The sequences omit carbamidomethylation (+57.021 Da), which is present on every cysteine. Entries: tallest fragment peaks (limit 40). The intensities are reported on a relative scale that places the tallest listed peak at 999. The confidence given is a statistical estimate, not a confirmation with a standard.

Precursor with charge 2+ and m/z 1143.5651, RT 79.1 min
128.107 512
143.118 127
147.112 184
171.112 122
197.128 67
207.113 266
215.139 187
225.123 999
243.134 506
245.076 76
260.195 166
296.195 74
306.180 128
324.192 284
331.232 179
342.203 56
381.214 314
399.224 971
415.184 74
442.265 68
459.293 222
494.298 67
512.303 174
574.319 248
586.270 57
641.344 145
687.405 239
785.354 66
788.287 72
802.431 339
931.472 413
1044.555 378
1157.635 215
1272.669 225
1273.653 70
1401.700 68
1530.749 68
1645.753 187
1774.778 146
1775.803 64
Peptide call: (ac)-LSVGLEDEEDLLEDLDQALK
How sure: 0.85
Other contenders: another sequence or form - 0.15
Modified residues: acetylation on the N-terminus
Formula: C98H160N22O40
Calculated mass: 2285.1162 Da
Protein match: Cystathionine gamma-lyase (CTH, P32929)
Residues: 376-395
Taxon: Homo sapiens
Precursor neutral mass: 2285.116 Da
Residues the ladder does not order: L1-S2
Peak assignments:
  147.11 y1
  260.20 y2
  331.23 y3
  459.29 y4
  574.32 y5
  687.41 y6
  802.43 y7
  931.47 y8
  1044.56 y9
  1157.64 y10
  1272.67 y11
  1401.70 y12
  1530.75 y13
  1645.75 y14
  243.13 b2
  342.20 b3
  399.22 b4
  512.30 b5
  641.34 b6
  442.27 y4-NH3
  225.12 b2-H2O
  324.19 b3-H2O
  381.21 b4-H2O
  494.30 b5-H2O
  128.11 a1
  215.14 a2
  143.12 int GL-CO
  171.11 int GL
  245.08 int ED
  415.18 int GLED

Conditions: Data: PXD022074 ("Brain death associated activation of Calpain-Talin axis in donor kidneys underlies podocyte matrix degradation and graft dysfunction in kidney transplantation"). The sample analysed here came from Homo sapiens. The sample: run type: fraction series; material: kidney cortex biopsy, pooled; fraction: gel slice 15. Peptides were generated by digestion with trypsin. Acquired on Q Exactive HF.